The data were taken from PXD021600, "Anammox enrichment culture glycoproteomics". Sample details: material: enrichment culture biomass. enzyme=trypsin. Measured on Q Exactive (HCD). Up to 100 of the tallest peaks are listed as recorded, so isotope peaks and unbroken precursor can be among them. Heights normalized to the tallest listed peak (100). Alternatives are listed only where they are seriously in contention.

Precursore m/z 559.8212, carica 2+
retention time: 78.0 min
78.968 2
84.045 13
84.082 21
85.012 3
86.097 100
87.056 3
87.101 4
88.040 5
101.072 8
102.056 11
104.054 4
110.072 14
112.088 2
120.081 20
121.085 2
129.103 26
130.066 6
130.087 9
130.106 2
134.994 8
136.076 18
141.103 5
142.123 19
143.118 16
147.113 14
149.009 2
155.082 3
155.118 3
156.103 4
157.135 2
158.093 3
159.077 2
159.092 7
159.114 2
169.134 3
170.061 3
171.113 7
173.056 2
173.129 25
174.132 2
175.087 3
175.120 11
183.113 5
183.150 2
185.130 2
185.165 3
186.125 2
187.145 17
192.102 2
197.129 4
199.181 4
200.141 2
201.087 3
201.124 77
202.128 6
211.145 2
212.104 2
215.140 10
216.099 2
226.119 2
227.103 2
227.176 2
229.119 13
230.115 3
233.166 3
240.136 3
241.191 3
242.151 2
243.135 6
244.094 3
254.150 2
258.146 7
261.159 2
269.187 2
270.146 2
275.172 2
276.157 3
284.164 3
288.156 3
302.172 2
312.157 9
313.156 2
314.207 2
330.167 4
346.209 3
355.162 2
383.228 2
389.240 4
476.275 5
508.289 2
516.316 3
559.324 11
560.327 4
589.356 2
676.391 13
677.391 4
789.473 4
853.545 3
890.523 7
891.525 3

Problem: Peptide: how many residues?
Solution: Number of residues: 10.

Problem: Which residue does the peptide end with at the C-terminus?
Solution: Lysine, i.e. K.

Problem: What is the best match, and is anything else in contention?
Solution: DITISLSLEK
Chance of being right: 0.99

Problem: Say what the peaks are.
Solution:
- 84.045: imm. E-H2O
- 84.082: imm. K-NH3
- 86.097: imm. L/I
- 87.101: imm. L/I M+1
- 88.040: a1
- 102.056: imm. E
- 129.103: y1-H2O
- 130.087: y1-NH3
- 130.106: y1-H2O M+1
- 147.113: y1
- 187.145: internal IT-CO
- 197.129: internal IT-H2O
- 201.124: a2
- 202.128: a2 M+1
- 215.140: internal IT
- 229.119: b2
- 243.135: internal LE
- 258.146: y2-H2O
- 270.146: internal SLS-H2O
- 276.157: y2
- 288.156: internal SLS
- 302.172: a3
- 312.157: b3-H2O
- 314.207: internal ISL
- 330.167: b3
- 389.240: y3
- 476.275: y4
- 589.356: y5
- 676.391: y6
- 677.391: y6 M+1
- 789.473: y7
- 890.523: y8
- 891.525: y8 M+1

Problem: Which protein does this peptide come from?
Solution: peptidylprolyl isomerase (surA, Q1PW67, Kuenenia stuttgartiensis), residues 156 to 165.

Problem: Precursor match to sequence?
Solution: Error +4.3 ppm vs. calculated m/z 559.8188.

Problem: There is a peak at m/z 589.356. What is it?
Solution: What appears at m/z 589.356 is y5, namely the last 5 residues (LSLEK), charge 1+.

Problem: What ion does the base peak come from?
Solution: The signal at m/z 86.097 corresponds to imm. L/I, namely the immonium ion of leucine or isoleucine.